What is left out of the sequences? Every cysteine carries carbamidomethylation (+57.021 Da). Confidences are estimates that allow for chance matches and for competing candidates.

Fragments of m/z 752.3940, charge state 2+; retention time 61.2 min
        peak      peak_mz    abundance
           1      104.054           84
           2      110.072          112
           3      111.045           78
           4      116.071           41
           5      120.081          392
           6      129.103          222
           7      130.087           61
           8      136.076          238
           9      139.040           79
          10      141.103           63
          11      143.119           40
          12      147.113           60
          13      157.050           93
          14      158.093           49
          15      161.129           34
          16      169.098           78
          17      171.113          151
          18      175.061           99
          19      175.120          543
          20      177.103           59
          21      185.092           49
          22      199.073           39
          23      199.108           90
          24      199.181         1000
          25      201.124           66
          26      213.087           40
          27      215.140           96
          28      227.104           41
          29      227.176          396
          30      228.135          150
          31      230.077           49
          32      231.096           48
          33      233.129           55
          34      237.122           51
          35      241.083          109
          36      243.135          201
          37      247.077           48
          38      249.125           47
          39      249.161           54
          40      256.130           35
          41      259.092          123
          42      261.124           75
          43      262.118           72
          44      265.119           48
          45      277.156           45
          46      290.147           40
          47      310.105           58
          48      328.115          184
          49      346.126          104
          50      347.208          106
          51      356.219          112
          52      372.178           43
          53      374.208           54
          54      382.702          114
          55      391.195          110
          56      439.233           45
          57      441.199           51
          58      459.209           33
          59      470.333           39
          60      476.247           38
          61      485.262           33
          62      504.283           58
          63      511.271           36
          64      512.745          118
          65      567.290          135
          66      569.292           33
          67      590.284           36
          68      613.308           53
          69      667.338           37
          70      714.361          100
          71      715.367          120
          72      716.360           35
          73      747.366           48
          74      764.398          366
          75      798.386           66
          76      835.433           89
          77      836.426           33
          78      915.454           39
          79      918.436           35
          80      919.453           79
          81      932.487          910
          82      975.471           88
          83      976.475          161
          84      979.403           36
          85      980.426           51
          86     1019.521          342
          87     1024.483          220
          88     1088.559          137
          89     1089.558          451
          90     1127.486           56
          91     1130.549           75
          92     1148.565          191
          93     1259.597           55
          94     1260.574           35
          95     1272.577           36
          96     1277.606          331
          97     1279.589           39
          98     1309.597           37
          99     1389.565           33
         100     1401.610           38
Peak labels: y1 = 175.120 | y2 = 290.147 | y3 = 391.195 | y4 = 504.283 | y5 = 667.338 | y6 = 764.398 | y6++ = 382.702 | y7 = 835.433 | y8 = 932.487 | y9 = 1019.521 | y10 = 1148.565 | y11 = 1277.606 | b2 = 227.176 | b3 = 356.219 | b4 = 485.262 | y1-NH3 = 158.093 | y6-NH3 = 747.366 | y8-NH3 = 915.454 | y10-H2O = 1130.549 | y11-H2O = 1259.597 | y11-NH3 = 1260.574 | a2 = 199.181 | PA-CO internal = 141.103 | PA internal = 169.098 | SP internal = 185.092 | IT internal = 215.140 | PY-CO internal = 233.129 | EE-H2O internal = 241.083 | IE internal = 243.135 | YI-CO internal = 249.161 | SPA internal = 256.130 | EE internal = 259.092 | PY internal = 261.124 | YI internal = 277.156 | EES-H2O internal = 328.115 | EES internal = 346.126 | IEE internal = 372.178 | PYI internal = 374.208 | IEES internal = 459.209 | PYITD internal = 590.284 | immonium Y = 136.076
Ranking: {"LIEESPAPYITDR": 0.99}
Modified residues: none
Precursor mass error: +7.8 ppm
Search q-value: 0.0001
Protein match: Biotin carboxylase (accC, Q1Q0S1)
Location: 238-250
Neutral mass: 1502.773 Da

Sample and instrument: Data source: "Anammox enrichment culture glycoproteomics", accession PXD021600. Organisms in this study: Candidatus Kuenenia stuttgartensis and Candidatus Brocadia sapporoensis. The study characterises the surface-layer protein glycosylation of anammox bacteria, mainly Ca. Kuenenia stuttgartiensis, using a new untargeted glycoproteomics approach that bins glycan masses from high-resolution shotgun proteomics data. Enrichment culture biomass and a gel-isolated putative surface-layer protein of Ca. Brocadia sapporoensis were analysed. The sample: material: enrichment culture biomass. Digest: trypsin. MS instrument: Q Exactive | fragmentation: HCD.